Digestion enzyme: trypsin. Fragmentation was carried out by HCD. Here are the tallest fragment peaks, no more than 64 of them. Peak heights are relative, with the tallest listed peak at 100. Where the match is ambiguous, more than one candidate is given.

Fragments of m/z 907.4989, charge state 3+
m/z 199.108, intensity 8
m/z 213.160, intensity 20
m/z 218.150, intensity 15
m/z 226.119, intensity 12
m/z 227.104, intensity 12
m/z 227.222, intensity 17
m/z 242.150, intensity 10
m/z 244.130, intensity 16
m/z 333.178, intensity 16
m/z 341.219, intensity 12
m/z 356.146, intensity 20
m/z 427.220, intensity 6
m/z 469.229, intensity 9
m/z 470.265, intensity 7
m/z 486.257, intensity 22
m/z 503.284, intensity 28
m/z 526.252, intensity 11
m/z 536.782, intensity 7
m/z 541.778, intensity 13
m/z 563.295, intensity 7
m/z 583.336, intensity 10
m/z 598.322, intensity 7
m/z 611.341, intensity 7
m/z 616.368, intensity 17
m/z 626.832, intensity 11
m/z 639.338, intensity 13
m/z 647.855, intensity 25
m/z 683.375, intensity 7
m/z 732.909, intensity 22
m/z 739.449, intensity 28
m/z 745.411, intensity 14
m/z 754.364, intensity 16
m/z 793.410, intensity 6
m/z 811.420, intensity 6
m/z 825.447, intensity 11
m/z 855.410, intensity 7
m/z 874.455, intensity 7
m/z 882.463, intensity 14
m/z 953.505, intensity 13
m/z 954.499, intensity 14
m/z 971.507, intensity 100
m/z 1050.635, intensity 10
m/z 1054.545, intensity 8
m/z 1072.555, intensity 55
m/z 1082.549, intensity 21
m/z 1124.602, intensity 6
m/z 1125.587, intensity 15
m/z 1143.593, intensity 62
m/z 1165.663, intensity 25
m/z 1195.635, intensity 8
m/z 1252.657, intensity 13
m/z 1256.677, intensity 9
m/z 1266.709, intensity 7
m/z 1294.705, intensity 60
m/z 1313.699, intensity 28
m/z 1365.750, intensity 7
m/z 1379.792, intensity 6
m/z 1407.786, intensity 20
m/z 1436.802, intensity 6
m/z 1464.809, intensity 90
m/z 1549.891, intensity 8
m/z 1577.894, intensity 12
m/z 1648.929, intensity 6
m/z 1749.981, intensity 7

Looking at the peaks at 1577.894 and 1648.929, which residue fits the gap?
Peak-to-peak difference 71.035; matches alanine (A), residue mass 71.037.

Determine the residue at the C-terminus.
Alanine, written A.

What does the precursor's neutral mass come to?
A neutral mass of 2719.475 Da follows from (m/z − 1.00728) × 3.

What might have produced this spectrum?
VIQELRPTLDELGIATPEELGIDKA
P(correct): 0.99
Could also be: nothing close

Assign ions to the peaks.
m/z 218.150: y2
m/z 333.178: y3
m/z 503.284: y5
m/z 616.368: y6
m/z 745.411: y7
m/z 874.455: y8
m/z 971.507: y9
m/z 486.257: y9^2
m/z 1072.555: y10
m/z 536.782: y10^2
m/z 1143.593: y11
m/z 1256.677: y12
m/z 1313.699: y13
m/z 213.160: b2
m/z 341.219: b3
m/z 470.265: b4
m/z 739.449: b6
m/z 1050.635: b9
m/z 1165.663: b10
m/z 1294.705: b11
m/z 647.855: b11^2
m/z 1407.786: b12
m/z 1464.809: b13
m/z 732.909: b13^2
m/z 1577.894: b14
m/z 1648.929: b15
m/z 1749.981: b16
m/z 953.505: y9-H2O
m/z 1054.545: y10-H2O
m/z 1125.587: y11-H2O
m/z 563.295: y11-H2O^2
m/z 639.338: b11-NH3^2
m/z 1266.709: a11
m/z 1379.792: a12
m/z 1549.891: a14
m/z 199.108: int(PT)
m/z 227.104: int(PE)
m/z 242.150: int(IQ)
m/z 244.130: int(DK)
m/z 356.146: int(PEE)
m/z 427.220: int(PTLD)
m/z 469.229: int(PEEL)
m/z 526.252: int(PEELG)